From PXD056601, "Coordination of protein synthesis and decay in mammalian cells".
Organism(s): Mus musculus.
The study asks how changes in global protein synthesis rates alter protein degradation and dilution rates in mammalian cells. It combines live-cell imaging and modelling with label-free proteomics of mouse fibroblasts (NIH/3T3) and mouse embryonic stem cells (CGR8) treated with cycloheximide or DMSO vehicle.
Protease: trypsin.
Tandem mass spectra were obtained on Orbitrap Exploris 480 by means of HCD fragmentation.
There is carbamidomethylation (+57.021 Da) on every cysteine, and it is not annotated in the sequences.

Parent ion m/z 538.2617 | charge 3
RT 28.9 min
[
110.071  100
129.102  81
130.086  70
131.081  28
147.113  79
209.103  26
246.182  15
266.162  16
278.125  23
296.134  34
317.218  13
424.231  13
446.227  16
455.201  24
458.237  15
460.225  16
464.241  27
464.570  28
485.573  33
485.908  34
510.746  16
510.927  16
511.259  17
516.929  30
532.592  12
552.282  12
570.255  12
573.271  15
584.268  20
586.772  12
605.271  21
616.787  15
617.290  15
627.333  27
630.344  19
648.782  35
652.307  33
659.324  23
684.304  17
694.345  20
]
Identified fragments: {"y1": 147.11, "y2": 246.18, "y3": 317.22, "y6": 694.35, "y11 2+": 659.32, "y12 3+": 485.57, "b3": 296.13, "b4": 424.23, "b5": 552.28, "b8 2+": 460.23, "b9 2+": 510.75, "b10 2+": 584.27, "b11 2+": 648.78, "b12 2+": 684.30, "y1-H2O": 129.10, "y1-NH3": 130.09, "y6-CH4SO": 630.34, "y10-NH3 2+": 586.77, "b3-H2O": 278.13, "a2": 131.08, "precursor-CH4SO 3+": 516.93, "precursor-NH3 3+": 532.59, "int AH": 209.10, "int HK": 266.16, "immonium H": 110.07, "y12 3+ isotope": 485.91}
Sequence: SAHKQETHTM(ox)EAVK - confident
Chemical formula: C66H109N21O24S; Theoretical neutral mass: 1611.7675 Da; Intensity explained: 74%; Backbone bonds with an ion: 10 of 13; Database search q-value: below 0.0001; Protein match: Phenylalanine--tRNA ligase, mitochondrial (Fars2, Q99M01); Taxon: Mus musculus; Order not shown by the fragments: S1-A2, E6-H8